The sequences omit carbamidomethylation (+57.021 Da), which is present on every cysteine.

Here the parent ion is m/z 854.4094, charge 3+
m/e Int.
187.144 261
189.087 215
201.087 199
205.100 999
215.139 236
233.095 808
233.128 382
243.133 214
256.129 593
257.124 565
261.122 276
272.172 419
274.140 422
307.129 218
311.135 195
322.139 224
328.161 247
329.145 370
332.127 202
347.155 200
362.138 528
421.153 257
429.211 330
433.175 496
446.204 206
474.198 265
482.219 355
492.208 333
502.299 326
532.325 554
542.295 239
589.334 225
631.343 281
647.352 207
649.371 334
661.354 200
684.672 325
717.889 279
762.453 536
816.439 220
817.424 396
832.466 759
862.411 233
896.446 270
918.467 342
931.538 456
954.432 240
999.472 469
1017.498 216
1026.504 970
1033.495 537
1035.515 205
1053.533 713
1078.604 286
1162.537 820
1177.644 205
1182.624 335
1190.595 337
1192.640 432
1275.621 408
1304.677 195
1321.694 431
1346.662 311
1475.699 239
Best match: TSTGYPYCGGTLIHPEWVLTATH
Certainty: almost certain, 99%
Lower-ranked matches: none
Cleavages seen: 10 of 22
Source protein: Peptidase S1 domain-containing protein (NEMVEDRAFT_v1g101093, A7S1T0)
Position in protein: 37-59
Order not fixed by the main ion series: T1-S2, T3-G4, P6-Y7, C8-I13, P15-V18, T22-H23
Peaks accounted for: y2 (257.124), y3 (328.161), y4 (429.211), y5 (542.295), y9 (1053.533), y10 (1190.595), y16++ (896.446), y18++ (1026.504), b2 (189.087), b4 (347.155), y18-H2O++ (1017.498), b4-H2O (329.145), b5-H2O (492.208), TAT-H2O internal (256.129), TAT internal (274.140), TGY internal (322.139), PYC internal (421.153)

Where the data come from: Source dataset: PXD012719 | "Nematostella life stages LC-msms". The analysed material came from Nematostella vectensis. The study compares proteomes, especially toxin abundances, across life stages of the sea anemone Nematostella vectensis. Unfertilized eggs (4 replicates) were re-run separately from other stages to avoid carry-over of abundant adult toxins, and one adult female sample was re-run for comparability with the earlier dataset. Enzyme: trypsin. Spectra were acquired by HCD fragmentation; the instrument was Q Exactive.